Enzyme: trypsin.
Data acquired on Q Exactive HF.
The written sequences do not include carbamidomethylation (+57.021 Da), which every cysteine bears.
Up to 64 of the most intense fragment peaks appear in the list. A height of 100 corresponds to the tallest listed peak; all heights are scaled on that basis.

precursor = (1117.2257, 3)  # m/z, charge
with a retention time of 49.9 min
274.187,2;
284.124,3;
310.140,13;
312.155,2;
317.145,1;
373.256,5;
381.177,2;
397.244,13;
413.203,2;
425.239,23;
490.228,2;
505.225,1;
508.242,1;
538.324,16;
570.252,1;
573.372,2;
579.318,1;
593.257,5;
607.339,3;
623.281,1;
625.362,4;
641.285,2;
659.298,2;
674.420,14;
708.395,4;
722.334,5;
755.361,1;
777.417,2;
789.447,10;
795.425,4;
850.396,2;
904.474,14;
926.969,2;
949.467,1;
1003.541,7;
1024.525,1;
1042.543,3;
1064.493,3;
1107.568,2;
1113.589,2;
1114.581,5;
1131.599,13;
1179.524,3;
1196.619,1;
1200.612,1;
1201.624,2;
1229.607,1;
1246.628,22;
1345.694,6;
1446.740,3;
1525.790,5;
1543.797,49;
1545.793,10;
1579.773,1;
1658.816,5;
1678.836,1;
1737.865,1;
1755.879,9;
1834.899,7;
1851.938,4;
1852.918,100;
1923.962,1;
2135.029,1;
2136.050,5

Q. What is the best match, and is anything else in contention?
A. [Gln->pyro-Glu]-QSLILSTSQTTAPDAPPDPTVDQVDDTSIVVR
Posterior probability: 99%

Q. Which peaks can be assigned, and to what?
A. 274.187 y2; 373.256 y3; 573.372 y5; 674.420 y6; 789.447 y7; 904.474 y8; 1003.541 y9; 1131.599 y10; 1246.628 y11; 1345.694 y12; 1446.740 y13; 1543.797 y14; 1658.816 y15; 1755.879 y16; 1852.918 y17; 926.969 y17²⁺; 1923.962 y18; 2136.050 y20; 312.155 b3; 425.239 b4; 538.324 b5; 1042.543 b10; 1113.589 y10-H2O; 1114.581 y10-NH3; 1229.607 y11-NH3; 1525.790 y14-H2O; 1737.865 y16-H2O; 607.339 b6-H2O; 708.395 b7-H2O; 795.425 b8-H2O; 1024.525 b10-H2O; 1196.619 b12-H2O; 397.244 a4; 284.124 internal APD; 310.140 internal PPD; 317.145 internal TSQ; 381.177 internal PDAP; 413.203 internal DPTV; 508.242 internal PPDPT; 593.257 internal PDAPPD